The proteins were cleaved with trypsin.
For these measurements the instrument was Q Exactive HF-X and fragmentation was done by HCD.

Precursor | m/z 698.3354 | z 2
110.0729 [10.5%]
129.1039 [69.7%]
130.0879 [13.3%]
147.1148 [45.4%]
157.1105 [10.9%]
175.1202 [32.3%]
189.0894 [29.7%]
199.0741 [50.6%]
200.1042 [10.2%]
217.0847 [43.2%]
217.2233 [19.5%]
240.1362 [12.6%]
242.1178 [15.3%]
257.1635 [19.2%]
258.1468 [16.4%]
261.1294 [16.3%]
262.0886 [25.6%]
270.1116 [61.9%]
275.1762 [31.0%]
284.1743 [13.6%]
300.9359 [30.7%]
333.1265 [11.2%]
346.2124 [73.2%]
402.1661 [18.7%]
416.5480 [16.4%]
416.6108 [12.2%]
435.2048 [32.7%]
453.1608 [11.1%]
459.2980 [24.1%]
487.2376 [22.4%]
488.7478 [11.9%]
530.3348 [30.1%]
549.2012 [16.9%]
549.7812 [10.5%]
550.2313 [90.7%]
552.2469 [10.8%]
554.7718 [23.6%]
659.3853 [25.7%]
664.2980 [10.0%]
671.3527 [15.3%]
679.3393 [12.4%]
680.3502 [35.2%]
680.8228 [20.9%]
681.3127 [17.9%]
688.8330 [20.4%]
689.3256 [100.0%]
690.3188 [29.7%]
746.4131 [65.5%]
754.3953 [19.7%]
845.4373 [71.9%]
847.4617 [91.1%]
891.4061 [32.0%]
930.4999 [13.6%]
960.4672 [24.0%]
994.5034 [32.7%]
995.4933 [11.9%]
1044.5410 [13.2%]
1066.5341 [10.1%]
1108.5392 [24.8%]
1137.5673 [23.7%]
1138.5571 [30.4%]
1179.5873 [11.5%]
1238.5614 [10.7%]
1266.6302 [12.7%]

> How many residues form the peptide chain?
The peptide has 13 residues.

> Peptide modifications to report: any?
Yes. Modification entry: oxidation on M5.

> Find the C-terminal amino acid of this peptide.
Lysine, i.e. K.

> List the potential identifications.
DTANM[Oxidation]TSEALAQK
Estimated confidence: 99%
Also possible: none in contention

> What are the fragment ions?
[(147.1148, "y1"), (275.1762, "y2"), (346.2124, "y3"), (459.2980, "y4"), (530.3348, "y5"), (659.3853, "y6"), (746.4131, "y7"), (847.4617, "y8"), (994.5034, "y9"), (1108.5392, "y10"), (554.7718, "y10(2+)"), (1179.5873, "y11"), (217.0847, "b2"), (402.1661, "b4"), (549.2012, "b5"), (129.1039, "y1-H2O"), (130.0879, "y1-NH3"), (257.1635, "y2-H2O"), (258.1468, "y2-NH3"), (930.4999, "y9-CH4SO"), (488.7478, "y9-H2O(2+)"), (1044.5410, "y10-CH4SO"), (199.0741, "b2-H2O"), (270.1116, "b3-H2O"), (189.0894, "a2"), (689.3256, "precursor-H2O(2+)"), (200.1042, "internal AQ"), (262.0886, "internal NM[Oxidation]"), (333.1265, "internal ANM[Oxidation]")]

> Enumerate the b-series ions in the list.
b2, b4 and b5.

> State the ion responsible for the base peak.
The ion precursor-H2O(2+) accounts for m/z 689.3256: the whole peptide after loss of water.

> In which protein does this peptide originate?
M3 family oligoendopeptidase (C122C_0858, A0A9Q3SW36, Leuconostoc gasicomitatum), residues 553 to 565.

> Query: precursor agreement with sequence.
Expected m/z 698.3247; deviation +15.4 ppm.